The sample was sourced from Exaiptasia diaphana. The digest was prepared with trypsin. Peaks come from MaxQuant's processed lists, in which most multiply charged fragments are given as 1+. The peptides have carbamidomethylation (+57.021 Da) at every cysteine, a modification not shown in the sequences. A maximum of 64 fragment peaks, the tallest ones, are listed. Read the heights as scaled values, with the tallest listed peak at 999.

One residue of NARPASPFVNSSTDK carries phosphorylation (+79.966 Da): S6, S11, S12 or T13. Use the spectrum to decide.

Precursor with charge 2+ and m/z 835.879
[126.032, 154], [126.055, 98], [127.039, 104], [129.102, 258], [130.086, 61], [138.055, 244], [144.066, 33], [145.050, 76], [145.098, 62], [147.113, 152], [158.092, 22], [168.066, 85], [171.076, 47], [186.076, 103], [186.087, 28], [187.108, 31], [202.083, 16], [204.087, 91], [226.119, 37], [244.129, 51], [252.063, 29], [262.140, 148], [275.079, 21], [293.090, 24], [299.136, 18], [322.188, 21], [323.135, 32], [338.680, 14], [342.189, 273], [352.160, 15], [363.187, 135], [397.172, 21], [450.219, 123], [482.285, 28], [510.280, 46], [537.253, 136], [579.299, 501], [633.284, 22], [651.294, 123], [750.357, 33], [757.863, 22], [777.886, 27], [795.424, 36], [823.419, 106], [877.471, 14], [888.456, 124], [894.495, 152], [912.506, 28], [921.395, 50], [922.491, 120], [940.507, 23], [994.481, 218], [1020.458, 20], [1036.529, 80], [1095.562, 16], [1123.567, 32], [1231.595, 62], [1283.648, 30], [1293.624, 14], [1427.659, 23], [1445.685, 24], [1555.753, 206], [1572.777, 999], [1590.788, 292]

S6 is the site: NARPAS(+79.97)PFVNSSTDK. With the modification on S6 there is a fit to y(5) at 537.253, y(6) at 651.294 and y(9) at 994.481; with it on S11 there is not. y(4) at 450.219, y(5) at 537.253 and y(9) at 994.481 will fit S6 but will not fit S12. ion(s): y(3) at 363.187, y(5) at 537.253 and y(9) at 994.481 | fits: S6 | does not fit: T13.

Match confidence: 99%
Matched peaks: 147.113 is y(1) | 262.140 is y(2) | 363.187 is y(3) | 450.219 is y(4) | 537.253 is y(5) | 651.294 is y(6) | 750.357 is y(7) | 994.481 is y(9) | 186.087 is b(2) | 342.189 is b(3) | 510.280 is b(5) | 921.395 is b(8) | 1020.458 is b(9) | 129.102 is y(1)-H2O | 130.086 is y(1)-NH3 | 244.129 is y(2)-H2O | 633.284 is y(6)-H2O | 1231.595 is y(12)-H3PO4 | 579.299 is b(6)-H3PO4 | 338.680 is b(7)-H3PO4^2 | 823.419 is b(8)-H3PO4 | 922.491 is b(9)-H3PO4 | 1036.529 is b(10)-H3PO4 | 1123.567 is b(11)-H3PO4 | 158.092 is a(2) | 482.285 is a(5) | 202.083 is internal-NS